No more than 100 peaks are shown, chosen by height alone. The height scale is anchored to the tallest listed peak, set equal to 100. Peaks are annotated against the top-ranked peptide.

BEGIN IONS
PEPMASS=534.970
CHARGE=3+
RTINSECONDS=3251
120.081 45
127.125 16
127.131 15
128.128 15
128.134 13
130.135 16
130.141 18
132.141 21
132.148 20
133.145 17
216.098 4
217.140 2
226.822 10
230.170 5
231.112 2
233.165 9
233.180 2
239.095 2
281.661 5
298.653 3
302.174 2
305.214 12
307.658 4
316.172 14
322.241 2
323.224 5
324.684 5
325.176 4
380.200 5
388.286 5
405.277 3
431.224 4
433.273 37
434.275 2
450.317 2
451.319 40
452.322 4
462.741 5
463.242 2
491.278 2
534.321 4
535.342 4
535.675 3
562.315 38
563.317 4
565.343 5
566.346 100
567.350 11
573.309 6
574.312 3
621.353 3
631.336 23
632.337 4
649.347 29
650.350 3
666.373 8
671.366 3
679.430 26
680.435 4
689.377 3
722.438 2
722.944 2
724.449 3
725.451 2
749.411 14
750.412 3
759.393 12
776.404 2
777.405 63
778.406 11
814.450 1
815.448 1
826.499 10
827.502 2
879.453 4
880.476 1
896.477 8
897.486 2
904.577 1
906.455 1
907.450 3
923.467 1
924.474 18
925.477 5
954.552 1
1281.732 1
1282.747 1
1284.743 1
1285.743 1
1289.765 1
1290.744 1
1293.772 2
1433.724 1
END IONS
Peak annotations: 451.319: y1 +K(+304.21) | 566.346: y2 +D | 679.430: y3 +I | 826.499: y4 +F | 954.552: y5 +Q | 433.273: b1 +(+304.21)-Q | 562.315: b2 +E | 649.347: b3 +S | 777.405: b4 +Q | 924.474: b5 +F | 631.336: b3-H2O | 759.393: b4-H2O | 906.455: b5-H2O | 907.450: b5-NH3 | 405.277: a1 | 621.353: a3 | 749.411: a4 | 896.477: a5 | 216.098: internal-SQ | 120.081: immonium F | 305.214: whole tag | 127.125: tag reporter | 127.131: tag reporter | 128.128: tag reporter | 128.134: tag reporter | 130.135: tag reporter | 130.141: tag reporter | 132.141: tag reporter | 132.148: tag reporter | 133.145: tag reporter | 434.275: b1 isotope | 452.322: y1 isotope | 563.317: b2 isotope | 567.350: y2 isotope | 632.337: b3-H2O isotope | 650.350: b3 isotope | 680.435: y3 isotope | 750.412: a4 isotope | 778.406: b4 isotope | 827.502: y4 isotope | 897.486: a5 isotope | 925.477: b5 isotope
Possible identities: {"(+304.21)-QESQFIDK(+304.21)": "firm"}
Share of listed intensity explained: 80%
Protein: Putative Mg chelatase (Bd2797, Q6MJI0)
Protein positions: 35-42
Residues the ladder does not order: none

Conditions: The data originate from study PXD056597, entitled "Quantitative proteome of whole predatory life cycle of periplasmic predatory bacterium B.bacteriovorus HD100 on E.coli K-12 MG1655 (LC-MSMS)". The sample was sourced from Bdellovibrio bacteriovorus HD100. Experimental condition: strain: HD100 and K-12 MG1655; material: cell pellet; genotype: wild type; medium: Ca/HEPES buffer. The peptides come from proteins digested with trypsin. MS used: Orbitrap Fusion Lumos.